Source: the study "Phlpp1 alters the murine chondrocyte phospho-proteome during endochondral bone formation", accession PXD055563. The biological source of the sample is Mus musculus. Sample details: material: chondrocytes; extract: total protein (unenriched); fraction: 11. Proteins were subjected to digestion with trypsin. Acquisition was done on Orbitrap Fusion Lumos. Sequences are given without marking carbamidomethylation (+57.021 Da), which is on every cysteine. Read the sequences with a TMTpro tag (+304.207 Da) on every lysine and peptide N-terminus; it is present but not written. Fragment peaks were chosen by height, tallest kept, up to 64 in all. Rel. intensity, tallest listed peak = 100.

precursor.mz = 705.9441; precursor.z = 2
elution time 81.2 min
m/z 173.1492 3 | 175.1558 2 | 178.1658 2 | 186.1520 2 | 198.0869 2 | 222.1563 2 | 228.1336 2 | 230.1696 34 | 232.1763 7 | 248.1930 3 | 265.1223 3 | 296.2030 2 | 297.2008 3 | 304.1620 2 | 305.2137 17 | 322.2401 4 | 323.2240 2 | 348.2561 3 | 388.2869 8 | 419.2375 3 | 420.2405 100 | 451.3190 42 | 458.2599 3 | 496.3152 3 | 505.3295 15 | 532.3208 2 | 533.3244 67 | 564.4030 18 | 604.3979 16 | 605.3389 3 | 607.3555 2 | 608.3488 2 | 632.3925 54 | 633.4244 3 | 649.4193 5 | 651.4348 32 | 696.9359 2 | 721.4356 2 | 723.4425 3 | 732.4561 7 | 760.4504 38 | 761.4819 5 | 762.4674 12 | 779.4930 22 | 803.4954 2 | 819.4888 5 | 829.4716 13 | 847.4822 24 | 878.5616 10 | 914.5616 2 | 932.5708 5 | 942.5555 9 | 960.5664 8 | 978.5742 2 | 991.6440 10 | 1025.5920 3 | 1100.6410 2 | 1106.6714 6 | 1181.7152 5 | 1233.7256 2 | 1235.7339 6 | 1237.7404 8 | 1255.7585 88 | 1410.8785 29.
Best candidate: DLVQSLK (confidence 99%)
Elemental formula: C51[13C]14H113N11[15N]4O18; Theoretical neutral mass: 1409.8739 Da; Precursor error: -0.2 ppm; Intensity explained: 70%; Bond coverage: 6 of 6; Observed mass: 1409.874 Da; Order not fixed by the main ion series: none
What each peak is: 228.1336 internal-VQ; 305.2137 intact tag; 420.2405 b1; 451.3190 y1; 505.3295 a2; 533.3244 b2; 564.4030 y2; 604.3979 a3; 632.3925 b3; 633.4244 y3-H2O; 651.4348 y3; 696.9359 parent-H2O^2; 732.4561 a4; 760.4504 b4; 761.4819 y4-H2O; 762.4674 y4-NH3; 779.4930 y4; 819.4888 a5; 829.4716 b5-H2O; 847.4822 b5; 878.5616 y5; 932.5708 a6; 942.5555 b6-H2O; 960.5664 b6; 991.6440 y6; 1410.8785 parent